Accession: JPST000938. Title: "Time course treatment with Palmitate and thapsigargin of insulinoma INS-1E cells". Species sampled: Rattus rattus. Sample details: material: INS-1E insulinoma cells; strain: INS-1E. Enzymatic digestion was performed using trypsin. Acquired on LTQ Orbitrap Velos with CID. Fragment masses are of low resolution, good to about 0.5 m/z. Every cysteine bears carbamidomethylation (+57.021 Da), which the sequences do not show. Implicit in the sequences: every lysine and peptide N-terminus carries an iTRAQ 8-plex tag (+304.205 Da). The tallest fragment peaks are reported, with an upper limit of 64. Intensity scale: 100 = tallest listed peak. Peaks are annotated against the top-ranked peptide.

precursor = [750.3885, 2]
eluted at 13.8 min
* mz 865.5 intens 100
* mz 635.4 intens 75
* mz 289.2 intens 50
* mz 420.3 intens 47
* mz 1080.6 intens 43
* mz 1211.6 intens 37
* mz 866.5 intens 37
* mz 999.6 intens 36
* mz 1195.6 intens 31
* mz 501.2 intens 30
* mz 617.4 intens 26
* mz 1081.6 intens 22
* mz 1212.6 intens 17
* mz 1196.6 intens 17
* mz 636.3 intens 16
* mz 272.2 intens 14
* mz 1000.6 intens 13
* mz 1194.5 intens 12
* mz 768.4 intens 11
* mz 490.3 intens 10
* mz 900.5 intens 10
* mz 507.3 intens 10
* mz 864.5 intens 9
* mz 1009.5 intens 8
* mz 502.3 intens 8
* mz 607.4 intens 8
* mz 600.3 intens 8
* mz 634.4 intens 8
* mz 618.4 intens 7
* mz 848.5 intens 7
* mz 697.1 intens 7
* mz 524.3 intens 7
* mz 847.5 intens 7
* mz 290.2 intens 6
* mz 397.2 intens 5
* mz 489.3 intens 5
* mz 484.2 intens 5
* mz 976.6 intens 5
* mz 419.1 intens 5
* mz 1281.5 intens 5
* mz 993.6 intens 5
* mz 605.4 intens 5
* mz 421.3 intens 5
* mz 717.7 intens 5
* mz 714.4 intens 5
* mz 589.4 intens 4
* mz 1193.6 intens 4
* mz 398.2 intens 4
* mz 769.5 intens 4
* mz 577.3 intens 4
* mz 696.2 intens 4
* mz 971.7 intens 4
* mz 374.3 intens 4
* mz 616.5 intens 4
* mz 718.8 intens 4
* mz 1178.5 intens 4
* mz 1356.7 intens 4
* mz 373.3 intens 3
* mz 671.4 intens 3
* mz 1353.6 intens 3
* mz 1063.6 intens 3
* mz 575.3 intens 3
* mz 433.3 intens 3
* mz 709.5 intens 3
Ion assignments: 289.2 y2 +NR, 501.2 y4 +PD, 600.3 y5 +V, 671.4 y6 +A, 768.4 y7 +P, 865.5 y8 +P, 433.3 y8 2+, 993.6 y9 +Q, 1080.6 y10 +S, 420.3 b1 +D, 507.3 b2 +S, 635.4 b3 +Q, 900.5 b6 +PPA, 999.6 b7 +V, 1211.6 b9 +PD, 272.2 y2-NH3, 484.2 y4-NH3, 847.5 y8-H2O, 848.5 y8-NH3, 976.6 y9-NH3, 1063.6 y10-NH3, 489.3 b2-H2O, 617.4 b3-H2O, 714.4 b4-H2O, 1193.6 b9-H2O, 607.4 a3, 971.7 a7, 421.3 b1 13C, 502.3 y4 13C, 636.3 b3 13C, 769.5 y7 13C, 866.5 y8 13C, 1000.6 b7 13C, 1081.6 y10 13C, 1212.6 b9 13C
Plausible peptides:
  DSQPPAVPDNR: almost certain
Formula: C56[13C]7H102N19[15N]O22 | Theoretical neutral mass: 1498.7683 Da | Intensity explained: 78% | Bonds covered: 8 of 10 | Protein match: Pericentriolar material 1 (Pcm1, A0A8I5ZUW5) | Protein positions: 457-467 | Observed mass: 1498.762 Da